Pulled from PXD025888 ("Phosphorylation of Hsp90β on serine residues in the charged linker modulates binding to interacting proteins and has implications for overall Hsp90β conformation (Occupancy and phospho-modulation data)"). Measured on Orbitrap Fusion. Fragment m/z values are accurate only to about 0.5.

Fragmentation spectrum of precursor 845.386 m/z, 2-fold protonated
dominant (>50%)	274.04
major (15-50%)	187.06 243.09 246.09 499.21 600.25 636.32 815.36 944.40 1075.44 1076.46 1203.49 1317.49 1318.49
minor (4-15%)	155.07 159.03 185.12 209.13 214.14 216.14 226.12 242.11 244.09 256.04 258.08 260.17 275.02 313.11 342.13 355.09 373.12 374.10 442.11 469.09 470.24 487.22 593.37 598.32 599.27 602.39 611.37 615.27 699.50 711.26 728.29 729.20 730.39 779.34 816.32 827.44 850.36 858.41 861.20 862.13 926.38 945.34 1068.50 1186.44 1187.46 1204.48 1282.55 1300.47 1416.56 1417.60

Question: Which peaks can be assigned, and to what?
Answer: y1+ at 155.07 | imm. W at 159.03 | y2+ at 242.11 | a2+ at 246.09 | b2-H2O+ at 256.04 | b2+ at 274.04 | y3+ at 313.11 | b3-H2O+ at 355.09 | b3+ at 373.12 | y4+ at 442.11 | b4-H2O+ at 469.09 | b4-NH3+ at 470.24 | b4+ at 487.22 | y5+ at 499.21 | y11-H2O++ at 593.37 | b5-NH3+ at 598.32 | y6+ at 600.25 | y11++ at 602.39 | b5+ at 615.27 | y7-NH3+ at 711.26 | y7+ or b6-H2O+ at 728.29 | y8+ at 815.36 | y8+ isotope at 816.32 | y9-H2O+ at 926.38 | y9+ at 944.40 | y10+ at 1075.44 | y10+ isotope at 1076.46 | y11-NH3+ at 1186.44 | y11-NH3+ isotope at 1187.46 | y11+ at 1203.49 | y11+ isotope at 1204.48 | y12-NH3+ at 1300.47 | y12+ at 1317.49 | y12+ isotope at 1318.49 | y13+ at 1416.56

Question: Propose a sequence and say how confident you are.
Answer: SWVNQMESQTGEASK[+8.0142], probability 0.99